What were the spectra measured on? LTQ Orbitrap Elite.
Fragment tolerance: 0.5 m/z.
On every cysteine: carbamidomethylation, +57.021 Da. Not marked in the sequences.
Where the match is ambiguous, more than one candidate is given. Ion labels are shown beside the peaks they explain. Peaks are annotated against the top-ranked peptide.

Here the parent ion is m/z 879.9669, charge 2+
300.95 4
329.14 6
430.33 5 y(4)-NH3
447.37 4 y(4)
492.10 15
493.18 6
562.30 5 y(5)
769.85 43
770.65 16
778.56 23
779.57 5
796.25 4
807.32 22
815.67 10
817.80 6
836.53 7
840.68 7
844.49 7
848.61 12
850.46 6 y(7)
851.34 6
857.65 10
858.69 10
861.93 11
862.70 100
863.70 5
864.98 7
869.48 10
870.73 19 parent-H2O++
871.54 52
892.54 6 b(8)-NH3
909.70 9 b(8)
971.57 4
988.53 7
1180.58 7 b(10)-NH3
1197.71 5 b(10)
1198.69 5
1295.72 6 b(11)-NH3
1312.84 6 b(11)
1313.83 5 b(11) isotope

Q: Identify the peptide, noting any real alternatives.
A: QGIREVILCKDQDGK
P(correct): 99%

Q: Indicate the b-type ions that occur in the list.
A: b8, b10 and b11.

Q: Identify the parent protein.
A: Syntenin-1 (Sdcbp, O08992), residues 111 to 125.

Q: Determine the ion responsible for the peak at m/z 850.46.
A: m/z 850.46 represents y(7), namely the last 7 residues (CKDQDGK), charge 1+.

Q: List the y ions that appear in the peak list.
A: y4, y5 and y7.